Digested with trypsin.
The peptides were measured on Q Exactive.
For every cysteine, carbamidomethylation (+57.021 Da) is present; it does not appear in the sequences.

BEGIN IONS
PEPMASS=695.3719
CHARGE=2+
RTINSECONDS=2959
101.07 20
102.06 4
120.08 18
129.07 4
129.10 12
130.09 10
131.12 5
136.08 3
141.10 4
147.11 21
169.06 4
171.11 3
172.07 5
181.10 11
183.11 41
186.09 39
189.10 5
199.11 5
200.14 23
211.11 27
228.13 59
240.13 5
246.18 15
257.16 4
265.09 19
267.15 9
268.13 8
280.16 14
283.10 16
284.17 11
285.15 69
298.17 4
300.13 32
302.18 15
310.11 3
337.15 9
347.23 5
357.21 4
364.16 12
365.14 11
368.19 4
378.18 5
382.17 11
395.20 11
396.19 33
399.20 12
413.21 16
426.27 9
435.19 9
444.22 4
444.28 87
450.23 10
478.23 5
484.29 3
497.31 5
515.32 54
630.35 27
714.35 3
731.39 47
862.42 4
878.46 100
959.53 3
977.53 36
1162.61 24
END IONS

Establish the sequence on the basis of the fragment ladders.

For precursor m/z 695.3719 and charge 2+: neutral mass 1388.729 Da.

The y-ion series, read from the C-terminus, with a start of 19.018 (water plus a proton):
y1 147.11: +128.09 = K
y2 246.18: +99.07 = V
y3 347.23: +101.05 = T
y4 444.28: +97.05 = P
y5 515.32: +71.04 = A
y6 630.35: +115.03 = D
y7 731.39: +101.04 = T
y8 878.46: +147.07 = F
y9 977.53: +99.07 = V
y11 1162.61: +185.08 = possibly A + N, or G + Q
Last y ion to whole peptide (MH+): 227.13 = possibly A + R, or L/I + N, or Q + V

b series, read from the N-terminus, beginning at a proton (1.007):
b2 228.13: +227.12 = possibly A + R, or L/I + N, or Q + V
b3 285.15: +57.02 = G
b4 413.21: +128.06 = Q

Partial sequence: {227.12}GQVFTDAPTVK.

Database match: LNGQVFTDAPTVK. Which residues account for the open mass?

227.12 = LN (calculated 227.127)
The peptide's calculated mass is 1388.730 Da.

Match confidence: confident
Ion assignments:
| m/z | ion |
|---|---|
| 101.07 | Q immonium |
| 120.08 | F immonium |
| 129.10 | y1-H2O+ |
| 130.09 | y1-NH3+ |
| 147.11 | y1+ |
| 171.11 | int(PT-CO) |
| 172.07 | int(NG) |
| 181.10 | int(PT-H2O) |
| 186.09 | int(GQ) |
| 199.11 | int(PT) |
| 200.14 | a2+ |
| 211.11 | b2-NH3+ |
| 228.13 | b2+ |
| 246.18 | y2+ |
| 257.16 | a3+ |
| 267.15 | b3-H2O+ |
| 268.13 | b3-NH3+ |
| 280.16 | int(PTV-H2O) |
| 285.15 | b3+ |
| 298.17 | int(PTV) |
| 300.13 | int(NGQ) |
| 347.23 | y3+ |
| 395.20 | b4-H2O+ |
| 396.19 | b4-NH3+ |
| 399.20 | int(NGQV) |
| 413.21 | b4+ |
| 426.27 | y4-H2O+ |
| 435.19 | int(FTDA) |
| 444.28 | y4+ |
| 497.31 | y5-H2O+ |
| 515.32 | y5+ |
| 630.35 | y6+ |
| 731.39 | y7+ |
| 878.46 | y8+ |
| 959.53 | y9-H2O+ |
| 977.53 | y9+ |
| 1162.61 | y11+ |